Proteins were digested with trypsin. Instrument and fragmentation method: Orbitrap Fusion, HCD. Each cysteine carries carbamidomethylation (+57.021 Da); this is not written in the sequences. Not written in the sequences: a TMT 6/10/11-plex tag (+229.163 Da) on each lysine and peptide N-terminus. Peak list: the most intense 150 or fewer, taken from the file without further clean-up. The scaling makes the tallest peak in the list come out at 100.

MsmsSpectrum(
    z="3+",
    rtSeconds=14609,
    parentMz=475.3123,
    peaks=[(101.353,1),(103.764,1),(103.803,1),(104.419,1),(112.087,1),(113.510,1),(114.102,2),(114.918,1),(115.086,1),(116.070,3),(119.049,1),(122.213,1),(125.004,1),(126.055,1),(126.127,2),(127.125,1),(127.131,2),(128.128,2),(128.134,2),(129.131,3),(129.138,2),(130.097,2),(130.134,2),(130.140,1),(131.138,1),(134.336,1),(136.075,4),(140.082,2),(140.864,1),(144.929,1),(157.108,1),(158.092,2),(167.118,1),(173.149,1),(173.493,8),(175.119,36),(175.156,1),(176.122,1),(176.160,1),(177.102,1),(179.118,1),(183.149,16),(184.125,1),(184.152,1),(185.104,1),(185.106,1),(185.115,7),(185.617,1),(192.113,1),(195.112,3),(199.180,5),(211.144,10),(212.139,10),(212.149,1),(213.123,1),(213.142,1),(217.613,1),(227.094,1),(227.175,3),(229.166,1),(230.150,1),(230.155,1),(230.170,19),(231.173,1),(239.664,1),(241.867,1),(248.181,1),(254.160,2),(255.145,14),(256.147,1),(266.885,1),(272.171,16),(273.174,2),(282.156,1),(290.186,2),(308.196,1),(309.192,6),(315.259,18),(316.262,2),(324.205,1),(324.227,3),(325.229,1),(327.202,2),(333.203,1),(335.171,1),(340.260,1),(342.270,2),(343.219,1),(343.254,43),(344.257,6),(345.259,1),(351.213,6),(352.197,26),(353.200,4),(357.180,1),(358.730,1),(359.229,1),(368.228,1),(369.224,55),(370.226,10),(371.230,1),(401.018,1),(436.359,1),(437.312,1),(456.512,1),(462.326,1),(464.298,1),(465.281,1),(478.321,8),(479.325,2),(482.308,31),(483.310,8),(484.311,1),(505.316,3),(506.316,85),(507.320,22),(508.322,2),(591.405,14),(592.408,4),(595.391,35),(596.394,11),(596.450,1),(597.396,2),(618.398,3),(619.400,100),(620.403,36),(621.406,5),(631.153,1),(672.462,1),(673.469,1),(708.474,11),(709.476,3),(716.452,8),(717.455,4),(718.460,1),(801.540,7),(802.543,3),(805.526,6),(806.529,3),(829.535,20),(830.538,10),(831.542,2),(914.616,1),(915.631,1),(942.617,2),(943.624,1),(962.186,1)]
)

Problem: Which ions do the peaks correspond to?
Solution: y1 at 175.12 | y2 at 272.17 | y3 at 369.22 | y3²⁺ at 185.12 | y4 at 482.31 | y5 at 595.39 | y6 at 708.47 | y7 at 805.53 | b1 at 343.25 | b2 at 506.32 | b3 at 619.40 | b4 at 716.45 | b5 at 829.54 | b6 at 942.62 | y1-H2O at 157.11 | y1-NH3 at 158.09 | y2-H2O at 254.16 | y2-NH3 at 255.15 | y3-H2O at 351.21 | y3-NH3 at 352.20 | y4-H2O at 464.30 | y4-NH3 at 465.28 | a1 at 315.26 | a2 at 478.32 | a3 at 591.41 | a5 at 801.54 | internal-PP-CO at 167.12 | internal-LP-CO at 183.15 | internal-PP at 195.11 | internal-LL-CO at 199.18 | internal-LP at 211.14 | internal-LL at 227.18 | internal-LPP at 308.20 | internal-LPL at 324.23 | internal-LLL at 340.26 | internal-LPLL at 437.31 | R-NH3 immonium at 112.09 | Y immonium at 136.08 | whole tag at 230.17 | tag reporter at 126.13 | tag reporter at 127.13 | tag reporter at 127.13 | tag reporter at 128.13 | tag reporter at 128.13 | tag reporter at 129.13 | tag reporter at 129.14 | tag reporter at 130.13 | tag reporter at 130.14 | tag reporter at 131.14 | y1 13C at 176.12 | internal-LP-CO 13C at 184.15 | y3²⁺ 13C at 185.62 | internal-LP 13C at 212.15 | whole tag 13C at 231.17 | y2-NH3 13C at 256.15 | y2 13C at 273.17 | a1 13C at 316.26 | internal-LPL 13C at 325.23 | b1 13C at 344.26 | b1 13C2 at 345.26 | y3-NH3 13C at 353.20 | y3 13C at 370.23 | y3 13C2 at 371.23 | a2 13C at 479.33 | y4 13C at 483.31 | y4 13C2 at 484.31 | b2 13C at 507.32 | b2 13C2 at 508.32 | a3 13C at 592.41 | y5 13C at 596.39 | y5 13C2 at 597.40 | b3 13C at 620.40 | b3 13C2 at 621.41 | y6 13C at 709.48 | b4 13C at 717.46 | b4 13C2 at 718.46 | a5 13C at 802.54 | y7 13C at 806.53 | b5 13C at 830.54 | b5 13C2 at 831.54 | b6 13C at 943.62

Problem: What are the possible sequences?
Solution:
* IYLPLLLPPR (confident)

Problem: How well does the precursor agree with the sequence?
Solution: With a calculated m/z of 475.3128, the error comes to -1.0 ppm.

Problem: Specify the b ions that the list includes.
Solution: b1, b2, b3, b4, b5 and b6.

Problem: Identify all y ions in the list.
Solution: y1, y2, y3, y4, y5, y6 and y7.